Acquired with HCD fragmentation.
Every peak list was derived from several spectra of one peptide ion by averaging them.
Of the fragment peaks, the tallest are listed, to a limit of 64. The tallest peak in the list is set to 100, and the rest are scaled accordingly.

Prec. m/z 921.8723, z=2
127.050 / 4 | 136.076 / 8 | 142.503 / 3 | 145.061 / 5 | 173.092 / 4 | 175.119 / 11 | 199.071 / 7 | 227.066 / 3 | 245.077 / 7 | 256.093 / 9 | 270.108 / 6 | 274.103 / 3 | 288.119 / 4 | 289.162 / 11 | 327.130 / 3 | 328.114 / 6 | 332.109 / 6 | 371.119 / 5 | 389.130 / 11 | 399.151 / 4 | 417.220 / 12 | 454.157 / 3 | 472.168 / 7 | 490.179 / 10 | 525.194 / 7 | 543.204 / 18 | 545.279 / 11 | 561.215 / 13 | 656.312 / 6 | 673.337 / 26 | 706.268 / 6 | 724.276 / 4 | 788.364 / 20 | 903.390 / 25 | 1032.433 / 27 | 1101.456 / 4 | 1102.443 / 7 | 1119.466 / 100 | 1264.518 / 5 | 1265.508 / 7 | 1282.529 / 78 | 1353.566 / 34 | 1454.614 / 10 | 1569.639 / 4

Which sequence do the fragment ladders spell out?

The precursor's neutral mass is 1841.730 Da, given m/z 921.8723 and charge 2+.

y series | from C-terminus | start H2O + H+ (19.018):
y1 175.119: +156.101 = R
y2 289.162: +114.043 = N
y3 417.220: +128.058 = Q
y4 545.279: +128.059 = Q
y5 673.337: +128.058 = Q
y6 788.364: +115.027 = D
y7 903.390: +115.026 = D
y8 1032.433: +129.043 = E
y9 1119.466: +87.033 = S
y10 1282.529: +163.063 = Y
y11 1353.566: +71.037 = A
y12 1454.614: +101.048 = T
y13 1569.639: +115.025 = D
From the last y ion up to MH+: 273.10 = a gap that may be S + W (this step gives no order)

b ladder, read from the N-terminal end, beginning with a proton (1.007):
b2 145.061: +144.054 = a gap that may be G + S (this step gives no order)
b3 274.103: +129.042 = E
b4 389.130: +115.027 = D
b5 490.179: +101.049 = T
b6 561.215: +71.036 = A
b7 724.276: +163.061 = Y

These steps get as far as [144.054 Da]EDTAYSEDDQQQNR, leaving the gaps open.

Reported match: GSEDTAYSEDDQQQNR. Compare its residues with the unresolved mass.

Gap 144.054 -> GS (144.053)
The peptide's calculated mass is 1841.730 Da.

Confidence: confident
Peak identities:
175.119  y1
289.162  y2
417.220  y3
545.279  y4
673.337  y5
788.364  y6
903.390  y7
1032.433  y8
1119.466  y9
1282.529  y10
1353.566  y11
1454.614  y12
1569.639  y13
145.061  b2
274.103  b3
389.130  b4
490.179  b5
561.215  b6
724.276  b7
656.312  y5-NH3
1101.456  y9-H2O
1102.443  y9-NH3
1264.518  y10-H2O
1265.508  y10-NH3
127.050  b2-H2O
256.093  b3-H2O
371.119  b4-H2O
472.168  b5-H2O
543.204  b6-H2O
706.268  b7-H2O
173.092  int. TA
227.066  int. ED-H2O
245.077  int. ED
270.108  int. DTA-H2O
288.119  int. DTA
332.109  int. SED
136.076  immonium Y